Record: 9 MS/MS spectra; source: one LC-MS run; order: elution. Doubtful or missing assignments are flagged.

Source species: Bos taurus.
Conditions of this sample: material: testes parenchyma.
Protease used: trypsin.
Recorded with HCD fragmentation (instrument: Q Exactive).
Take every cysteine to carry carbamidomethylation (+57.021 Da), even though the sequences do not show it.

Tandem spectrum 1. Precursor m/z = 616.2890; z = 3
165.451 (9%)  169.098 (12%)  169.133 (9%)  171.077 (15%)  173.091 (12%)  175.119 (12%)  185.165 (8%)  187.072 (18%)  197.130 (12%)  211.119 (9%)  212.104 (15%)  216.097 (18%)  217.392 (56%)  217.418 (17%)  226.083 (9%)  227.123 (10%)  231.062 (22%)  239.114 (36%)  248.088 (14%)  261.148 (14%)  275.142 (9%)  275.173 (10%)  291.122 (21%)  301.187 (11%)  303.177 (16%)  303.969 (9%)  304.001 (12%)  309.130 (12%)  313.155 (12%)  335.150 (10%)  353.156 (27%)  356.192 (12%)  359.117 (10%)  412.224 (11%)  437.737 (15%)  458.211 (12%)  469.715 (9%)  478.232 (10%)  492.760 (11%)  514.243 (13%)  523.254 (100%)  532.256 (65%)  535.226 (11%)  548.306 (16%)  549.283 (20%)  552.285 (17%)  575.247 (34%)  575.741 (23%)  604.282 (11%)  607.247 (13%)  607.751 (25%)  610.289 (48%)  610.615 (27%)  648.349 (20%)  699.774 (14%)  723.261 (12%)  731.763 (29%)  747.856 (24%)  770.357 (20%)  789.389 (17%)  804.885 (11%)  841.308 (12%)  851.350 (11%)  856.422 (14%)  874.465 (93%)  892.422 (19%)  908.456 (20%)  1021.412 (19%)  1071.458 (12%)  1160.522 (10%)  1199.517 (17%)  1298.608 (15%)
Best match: HTNPVVEN(deam)GQTHPCQK
Confidence: 0.98
Next best: none close
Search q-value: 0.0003
From protein: Transportin-3 (TNPO3, A5D7C4)
Location: 621-636
Ion assignments: a2+ at 211.119, b2+ at 239.114, b5++ at 275.142, y2+ at 275.173, b3-H2O+ at 335.150, b3+ at 353.156, y8-NH3++ at 469.715, y8++ at 478.232, y4-H2O+ at 514.243, y4+ at 532.256, b5+ at 549.283, precursor-H2O+++ at 610.289, precursor-NH3+++ at 610.615, b6+ at 648.349, y13++ at 747.856, y6+ at 770.357, y14++ at 804.885, b8+ at 892.422, b11-H2O+ at 1160.522, y10+ at 1199.517

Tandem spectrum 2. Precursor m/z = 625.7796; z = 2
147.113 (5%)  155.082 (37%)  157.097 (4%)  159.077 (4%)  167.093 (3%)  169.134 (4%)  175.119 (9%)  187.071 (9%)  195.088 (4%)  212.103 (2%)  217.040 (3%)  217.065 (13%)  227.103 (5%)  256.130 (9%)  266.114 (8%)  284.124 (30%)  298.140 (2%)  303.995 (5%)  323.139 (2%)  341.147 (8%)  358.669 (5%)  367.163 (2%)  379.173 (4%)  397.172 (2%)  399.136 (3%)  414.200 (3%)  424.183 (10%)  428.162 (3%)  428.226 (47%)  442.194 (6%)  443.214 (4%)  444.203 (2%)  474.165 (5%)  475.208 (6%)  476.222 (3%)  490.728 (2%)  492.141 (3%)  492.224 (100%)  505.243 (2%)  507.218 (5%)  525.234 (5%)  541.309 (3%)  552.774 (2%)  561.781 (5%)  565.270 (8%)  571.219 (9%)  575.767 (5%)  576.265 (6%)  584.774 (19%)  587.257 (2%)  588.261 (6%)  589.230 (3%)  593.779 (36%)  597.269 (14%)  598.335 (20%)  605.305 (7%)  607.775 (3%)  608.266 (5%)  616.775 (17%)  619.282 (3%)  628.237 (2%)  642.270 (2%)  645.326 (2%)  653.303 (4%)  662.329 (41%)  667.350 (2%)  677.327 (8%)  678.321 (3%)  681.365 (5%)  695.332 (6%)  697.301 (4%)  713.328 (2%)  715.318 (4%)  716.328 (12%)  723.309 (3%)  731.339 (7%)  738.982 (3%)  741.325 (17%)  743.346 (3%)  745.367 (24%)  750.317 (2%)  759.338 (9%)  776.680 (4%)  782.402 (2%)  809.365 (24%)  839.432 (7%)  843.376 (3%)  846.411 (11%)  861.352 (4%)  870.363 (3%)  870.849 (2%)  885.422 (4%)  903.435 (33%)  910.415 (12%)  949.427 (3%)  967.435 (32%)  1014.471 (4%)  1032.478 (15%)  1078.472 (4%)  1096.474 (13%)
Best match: GPEGTM(ox)GLPGM(diox)R
Confidence: 0.90
Next best: none close
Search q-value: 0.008
From protein: Collagen alpha-4(IV) chain (COL4A4, Q29442)
Location: 152-163
Ion assignments: b2+ at 155.082, internal-GT at 159.077, y1+ at 175.119, internal-EG at 187.071, internal-PE at 227.103, a3+ at 256.130, b3-H2O+ at 266.114, b3+ at 284.124, b4-H2O+ at 323.139, b4+ at 341.147, a5+ at 414.200, b5-H2O+ at 424.183, b5+ at 442.194, y4+ at 492.224, b6-CH4SO+ at 525.234, y11-CH4SO++ at 565.270, b6-H2O+ at 571.219, y11-H2O++ at 588.261, b6+ at 589.230, precursor-CH4SO++ at 593.779, y11++ at 597.269, y5+ at 605.305, precursor-H2O++ at 616.775, b7-H2O+ at 628.237, y6+ at 662.329, b8-CH4SO+ at 695.332, a8+ at 731.339, b8-H2O+ at 741.325, y7-CH4SO+ at 745.367, b8+ at 759.338, y7+ at 809.365, y8-CH4SO+ at 846.411, y9-CH4SO+ at 903.435, y8+ at 910.415, y9-H2O+ at 949.427, y9+ at 967.435, y10-CH4SO+ at 1032.478, y10-H2O+ at 1078.472, y10+ at 1096.474

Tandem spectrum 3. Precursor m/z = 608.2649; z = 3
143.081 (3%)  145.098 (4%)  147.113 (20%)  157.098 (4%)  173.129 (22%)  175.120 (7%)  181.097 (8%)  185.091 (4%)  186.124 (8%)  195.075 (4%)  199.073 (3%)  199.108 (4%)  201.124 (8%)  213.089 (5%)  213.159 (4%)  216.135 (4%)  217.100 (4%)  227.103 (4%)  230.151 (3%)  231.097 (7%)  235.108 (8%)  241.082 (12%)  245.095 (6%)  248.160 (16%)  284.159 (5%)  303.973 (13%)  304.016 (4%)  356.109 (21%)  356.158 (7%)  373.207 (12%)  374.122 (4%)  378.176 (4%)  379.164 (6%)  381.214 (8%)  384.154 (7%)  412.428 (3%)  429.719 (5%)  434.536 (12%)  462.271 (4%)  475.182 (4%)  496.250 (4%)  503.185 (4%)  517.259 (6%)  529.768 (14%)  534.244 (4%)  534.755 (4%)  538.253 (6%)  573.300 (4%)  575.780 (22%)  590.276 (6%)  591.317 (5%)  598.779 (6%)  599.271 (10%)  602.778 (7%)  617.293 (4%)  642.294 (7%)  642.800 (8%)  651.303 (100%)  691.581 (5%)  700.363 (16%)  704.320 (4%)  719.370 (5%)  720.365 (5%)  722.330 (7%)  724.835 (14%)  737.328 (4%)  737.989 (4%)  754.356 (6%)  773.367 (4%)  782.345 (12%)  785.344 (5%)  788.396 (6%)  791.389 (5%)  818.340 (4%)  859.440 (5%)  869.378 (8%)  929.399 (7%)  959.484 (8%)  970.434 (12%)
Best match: EEDFPERESGEGSPEK via the M+1 peak
Confidence: 0.99
Next best: none close
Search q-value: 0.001
From protein: 17S U2 SnRNP complex component HTATSF1 (HTATSF1, A0A3Q1ML81)
Location: 484-499
Ion assignments: y1+ at 147.113, a2+ at 231.097, b2-H2O+ at 241.082, b3-H2O+ at 356.109, y3+ at 373.207, b3+ at 374.122, y5+ at 517.259, y10++ at 538.253, y11++ at 602.778, y12-H2O++ at 642.294, y12-H2O++ isotope at 642.800, y12++ at 651.303, y13++ at 724.835, y14++ at 782.345

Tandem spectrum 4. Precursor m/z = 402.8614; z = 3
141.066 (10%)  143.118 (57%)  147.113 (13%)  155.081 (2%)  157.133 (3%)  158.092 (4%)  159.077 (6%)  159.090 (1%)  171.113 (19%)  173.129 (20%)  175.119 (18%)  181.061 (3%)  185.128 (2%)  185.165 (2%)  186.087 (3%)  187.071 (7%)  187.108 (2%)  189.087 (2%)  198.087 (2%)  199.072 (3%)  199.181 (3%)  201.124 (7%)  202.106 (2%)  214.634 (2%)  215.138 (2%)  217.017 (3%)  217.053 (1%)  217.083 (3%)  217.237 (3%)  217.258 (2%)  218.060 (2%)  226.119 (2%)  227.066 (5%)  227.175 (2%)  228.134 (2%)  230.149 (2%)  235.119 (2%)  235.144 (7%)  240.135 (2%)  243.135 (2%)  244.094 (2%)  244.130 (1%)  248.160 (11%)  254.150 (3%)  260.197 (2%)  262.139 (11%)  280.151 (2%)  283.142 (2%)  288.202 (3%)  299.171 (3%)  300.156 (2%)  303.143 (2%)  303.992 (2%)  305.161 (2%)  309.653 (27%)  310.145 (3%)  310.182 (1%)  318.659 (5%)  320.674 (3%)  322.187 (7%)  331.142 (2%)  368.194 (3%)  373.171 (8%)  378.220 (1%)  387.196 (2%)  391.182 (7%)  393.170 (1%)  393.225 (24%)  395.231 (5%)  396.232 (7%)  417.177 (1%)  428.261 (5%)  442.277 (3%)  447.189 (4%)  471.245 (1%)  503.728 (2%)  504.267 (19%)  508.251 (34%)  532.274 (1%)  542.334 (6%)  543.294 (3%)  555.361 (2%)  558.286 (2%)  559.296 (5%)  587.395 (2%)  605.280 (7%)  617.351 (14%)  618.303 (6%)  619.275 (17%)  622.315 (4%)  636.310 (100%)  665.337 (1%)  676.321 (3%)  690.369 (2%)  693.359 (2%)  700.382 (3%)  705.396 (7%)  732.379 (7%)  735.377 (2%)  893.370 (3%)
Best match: SLLGCAPHQHS
Confidence: 0.35
Next best: another sequence or form, probability 0.65
Ion assignments: a2+ at 173.129, y3++ at 186.087, b2+ at 201.124, y5++ at 303.143, y8++ at 447.189, y9++ at 503.728, y5+ at 605.280, y6+ at 676.321, y8+ at 893.370

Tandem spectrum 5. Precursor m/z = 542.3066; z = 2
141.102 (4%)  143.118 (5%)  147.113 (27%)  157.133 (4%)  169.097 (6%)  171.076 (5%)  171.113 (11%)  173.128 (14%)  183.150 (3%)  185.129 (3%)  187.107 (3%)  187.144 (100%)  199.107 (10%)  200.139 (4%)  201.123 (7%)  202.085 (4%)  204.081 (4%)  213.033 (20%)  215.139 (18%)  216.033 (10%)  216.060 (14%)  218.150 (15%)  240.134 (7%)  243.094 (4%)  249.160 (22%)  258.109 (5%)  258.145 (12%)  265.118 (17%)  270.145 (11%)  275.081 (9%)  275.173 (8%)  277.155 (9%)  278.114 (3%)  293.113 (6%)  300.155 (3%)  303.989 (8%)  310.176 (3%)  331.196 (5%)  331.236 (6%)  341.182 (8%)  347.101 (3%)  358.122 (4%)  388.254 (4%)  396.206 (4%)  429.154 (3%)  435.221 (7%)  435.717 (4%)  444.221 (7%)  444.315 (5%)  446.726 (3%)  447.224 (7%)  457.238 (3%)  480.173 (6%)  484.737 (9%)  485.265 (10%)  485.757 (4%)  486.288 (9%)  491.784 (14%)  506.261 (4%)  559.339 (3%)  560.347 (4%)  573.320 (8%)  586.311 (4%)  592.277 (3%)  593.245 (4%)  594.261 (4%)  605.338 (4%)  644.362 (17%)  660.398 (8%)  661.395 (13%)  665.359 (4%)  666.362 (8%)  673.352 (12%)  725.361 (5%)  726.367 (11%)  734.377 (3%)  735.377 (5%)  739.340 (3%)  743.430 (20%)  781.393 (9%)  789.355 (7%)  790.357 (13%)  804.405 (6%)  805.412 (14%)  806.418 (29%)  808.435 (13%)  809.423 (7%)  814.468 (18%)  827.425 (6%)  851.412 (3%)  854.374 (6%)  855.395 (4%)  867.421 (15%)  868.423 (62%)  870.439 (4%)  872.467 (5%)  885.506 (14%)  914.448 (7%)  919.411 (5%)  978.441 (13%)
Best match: TPAAVAAP(ox)IEK
Confidence: 0.60
Next best: another sequence or form, probability 0.40
Ion assignments: y1+ at 147.113, a2+ at 171.113, b2+ at 199.107, y2-H2O+ at 258.145, b3+ at 270.145, b4+ at 341.182, y4-NH3+ at 485.265, y10++ at 491.784, y5+ at 573.320, y6+ at 644.362, y7+ at 743.430, y8+ at 814.468, y9+ at 885.506

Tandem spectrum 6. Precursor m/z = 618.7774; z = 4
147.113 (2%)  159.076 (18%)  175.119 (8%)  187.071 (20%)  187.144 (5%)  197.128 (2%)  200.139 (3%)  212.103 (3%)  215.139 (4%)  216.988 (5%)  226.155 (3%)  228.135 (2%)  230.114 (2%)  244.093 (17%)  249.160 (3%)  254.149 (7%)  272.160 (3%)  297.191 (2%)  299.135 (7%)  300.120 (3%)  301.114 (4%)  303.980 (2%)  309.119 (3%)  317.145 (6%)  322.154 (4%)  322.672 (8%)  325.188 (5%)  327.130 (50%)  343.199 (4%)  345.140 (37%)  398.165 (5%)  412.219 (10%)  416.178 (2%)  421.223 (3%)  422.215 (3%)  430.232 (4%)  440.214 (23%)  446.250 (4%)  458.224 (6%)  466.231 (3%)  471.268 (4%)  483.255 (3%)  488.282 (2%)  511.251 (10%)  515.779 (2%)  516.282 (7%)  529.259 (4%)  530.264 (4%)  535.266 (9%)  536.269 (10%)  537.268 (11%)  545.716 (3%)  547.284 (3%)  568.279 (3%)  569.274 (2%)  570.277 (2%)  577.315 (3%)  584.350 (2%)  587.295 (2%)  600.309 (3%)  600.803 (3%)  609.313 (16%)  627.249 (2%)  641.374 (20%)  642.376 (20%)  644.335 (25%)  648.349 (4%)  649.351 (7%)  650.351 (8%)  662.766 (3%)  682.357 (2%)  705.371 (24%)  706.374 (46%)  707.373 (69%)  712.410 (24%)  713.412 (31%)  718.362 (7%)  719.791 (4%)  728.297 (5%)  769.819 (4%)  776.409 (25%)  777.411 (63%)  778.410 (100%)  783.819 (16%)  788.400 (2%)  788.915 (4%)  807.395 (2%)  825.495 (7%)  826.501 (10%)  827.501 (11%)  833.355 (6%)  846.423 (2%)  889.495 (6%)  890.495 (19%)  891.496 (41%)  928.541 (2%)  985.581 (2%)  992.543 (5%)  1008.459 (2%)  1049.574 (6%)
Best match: none found

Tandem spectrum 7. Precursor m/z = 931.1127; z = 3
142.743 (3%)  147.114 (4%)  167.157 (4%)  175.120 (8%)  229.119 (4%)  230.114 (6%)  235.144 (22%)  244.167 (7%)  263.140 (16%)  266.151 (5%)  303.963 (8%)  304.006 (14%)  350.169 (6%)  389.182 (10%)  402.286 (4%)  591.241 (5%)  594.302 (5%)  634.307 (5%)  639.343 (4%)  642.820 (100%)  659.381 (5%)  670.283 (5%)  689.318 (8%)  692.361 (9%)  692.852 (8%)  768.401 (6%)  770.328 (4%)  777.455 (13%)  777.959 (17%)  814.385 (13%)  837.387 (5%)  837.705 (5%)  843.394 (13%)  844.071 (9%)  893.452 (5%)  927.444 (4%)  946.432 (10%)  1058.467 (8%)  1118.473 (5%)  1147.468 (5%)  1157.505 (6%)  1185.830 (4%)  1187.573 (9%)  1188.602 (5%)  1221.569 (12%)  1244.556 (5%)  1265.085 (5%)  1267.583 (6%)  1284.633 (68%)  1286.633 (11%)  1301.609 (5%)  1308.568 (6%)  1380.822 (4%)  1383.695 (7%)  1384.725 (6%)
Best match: VYSPYQDYYEVVPPNAHETTYVR via the M+1 peak
Confidence: 0.55
Next best: VYSPYQ(deam)DYYEVVPPNAHETTYVR, probability 0.35
Deamidation and a 13C precursor both add about 1 Da.
From protein: Pleckstrin homology domain containing B1 (PLEKHB1, A0ABZ3NNR8)
Location: 244-266
Ion assignments (best match): y1+ at 175.120, internal-EV at 229.119, a2+ at 235.144, b2+ at 263.140, b3+ at 350.169, internal-PYQ at 389.182, y10++ at 594.302, y11-NH3++ at 634.307, y5+ at 639.343, y11++ at 642.820, y12++ at 692.361, y6+ at 768.401, y20+++ at 814.385, y21+++ at 843.394, y10+ at 1187.573, y11-NH3+ at 1267.583, y11+ at 1284.633, y12+ at 1383.695

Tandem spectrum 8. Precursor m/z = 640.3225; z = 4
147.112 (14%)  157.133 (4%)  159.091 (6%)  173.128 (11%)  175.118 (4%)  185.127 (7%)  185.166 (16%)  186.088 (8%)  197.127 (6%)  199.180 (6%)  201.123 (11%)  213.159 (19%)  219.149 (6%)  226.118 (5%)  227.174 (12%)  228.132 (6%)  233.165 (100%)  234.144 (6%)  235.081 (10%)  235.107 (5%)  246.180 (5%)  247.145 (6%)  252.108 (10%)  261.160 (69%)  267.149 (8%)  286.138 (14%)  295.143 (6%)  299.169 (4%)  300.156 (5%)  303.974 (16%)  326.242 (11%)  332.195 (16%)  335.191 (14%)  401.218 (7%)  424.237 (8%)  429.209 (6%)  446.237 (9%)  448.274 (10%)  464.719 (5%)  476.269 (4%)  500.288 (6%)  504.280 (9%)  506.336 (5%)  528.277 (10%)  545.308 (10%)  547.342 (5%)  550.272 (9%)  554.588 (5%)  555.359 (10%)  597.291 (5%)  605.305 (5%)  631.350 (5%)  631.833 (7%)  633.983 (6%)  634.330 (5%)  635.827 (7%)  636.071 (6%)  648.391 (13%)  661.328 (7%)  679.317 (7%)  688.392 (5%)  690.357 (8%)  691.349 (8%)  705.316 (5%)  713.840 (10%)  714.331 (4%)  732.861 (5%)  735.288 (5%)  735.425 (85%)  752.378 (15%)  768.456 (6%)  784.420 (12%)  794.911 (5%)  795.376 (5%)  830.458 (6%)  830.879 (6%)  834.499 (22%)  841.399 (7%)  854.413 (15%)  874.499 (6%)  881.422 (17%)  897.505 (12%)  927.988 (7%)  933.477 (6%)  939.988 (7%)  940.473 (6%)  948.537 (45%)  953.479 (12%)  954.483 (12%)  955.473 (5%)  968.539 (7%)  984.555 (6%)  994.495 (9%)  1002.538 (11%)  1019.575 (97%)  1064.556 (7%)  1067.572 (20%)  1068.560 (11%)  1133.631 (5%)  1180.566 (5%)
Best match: NHLNAEPQHFTHYAIYDFIVK via the M+1 peak
Confidence: 0.90
Next best: none close
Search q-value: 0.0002
Ion assignments: y1+ at 147.112, b2-NH3+ at 235.081, y2+ at 246.180, b2+ at 252.108, y8-NH3++ at 476.269, y4+ at 506.336, b5+ at 550.272, b6+ at 679.317, b12-NH3++ at 705.316, b12++ at 713.840, y6+ at 784.420, b13++ at 795.376, b14++ at 830.879, y7+ at 897.505, y15++ at 939.988, y8+ at 968.539

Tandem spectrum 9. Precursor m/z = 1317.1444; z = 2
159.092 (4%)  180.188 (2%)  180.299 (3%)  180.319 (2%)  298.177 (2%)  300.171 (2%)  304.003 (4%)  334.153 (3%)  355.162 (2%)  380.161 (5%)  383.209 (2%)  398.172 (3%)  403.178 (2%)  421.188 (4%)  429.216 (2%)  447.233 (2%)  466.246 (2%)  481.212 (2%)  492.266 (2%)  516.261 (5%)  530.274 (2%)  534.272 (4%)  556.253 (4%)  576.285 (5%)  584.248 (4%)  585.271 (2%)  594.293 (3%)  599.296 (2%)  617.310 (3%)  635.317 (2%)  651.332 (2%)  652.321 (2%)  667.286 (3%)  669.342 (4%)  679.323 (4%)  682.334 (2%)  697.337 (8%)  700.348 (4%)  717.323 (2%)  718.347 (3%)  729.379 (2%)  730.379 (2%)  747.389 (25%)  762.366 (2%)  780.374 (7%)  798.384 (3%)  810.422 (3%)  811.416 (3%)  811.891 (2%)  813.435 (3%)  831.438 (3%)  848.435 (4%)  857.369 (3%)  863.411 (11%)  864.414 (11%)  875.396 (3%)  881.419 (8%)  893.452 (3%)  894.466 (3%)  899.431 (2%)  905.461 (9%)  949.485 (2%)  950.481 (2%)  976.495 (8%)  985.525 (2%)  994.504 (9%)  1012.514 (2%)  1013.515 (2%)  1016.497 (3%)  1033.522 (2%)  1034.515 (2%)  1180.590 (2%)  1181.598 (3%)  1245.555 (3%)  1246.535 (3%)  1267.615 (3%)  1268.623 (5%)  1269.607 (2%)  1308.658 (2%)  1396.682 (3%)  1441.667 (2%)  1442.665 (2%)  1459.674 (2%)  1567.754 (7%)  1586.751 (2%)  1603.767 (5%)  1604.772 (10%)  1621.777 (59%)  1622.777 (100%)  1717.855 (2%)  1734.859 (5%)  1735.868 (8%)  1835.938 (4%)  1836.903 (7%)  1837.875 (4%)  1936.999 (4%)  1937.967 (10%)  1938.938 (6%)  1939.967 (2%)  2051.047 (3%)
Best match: YSFWLTTIPEQSFQGTP(ox)SADTLK
Confidence: 0.35
Next best: another sequence or form, probability 0.65
Ion assignments: Imm-W at 159.092, internal-PEQ at 355.162, b3-H2O+ at 380.161, b3+ at 398.172, internal-SFW-H2O at 403.178, internal-SFW at 421.188, internal-SFWL at 534.272, a4+ at 556.253, b4+ at 584.248, y6-NH3+ at 617.310, a5+ at 669.342, b5-H2O+ at 679.323, b5+ at 697.337, internal-PEQSFQ at 717.323, y7-H2O+ at 729.379, y7+ at 747.389, b6-H2O+ at 780.374, b6+ at 798.384, y8+ at 848.435, b7-H2O+ at 881.419, b7+ at 899.431, y9+ at 905.461, b8-H2O+ at 994.504, b8+ at 1012.514, y10-NH3+ at 1016.497, y10+ at 1033.522, y11+ at 1180.590, y11+ isotope at 1181.598, y12+ at 1267.615, y12+ isotope at 1268.623, y15-H2O+ at 1603.767, y15+ at 1621.777, y15+ isotope at 1622.777, y16+ at 1734.859, y16+ isotope at 1735.868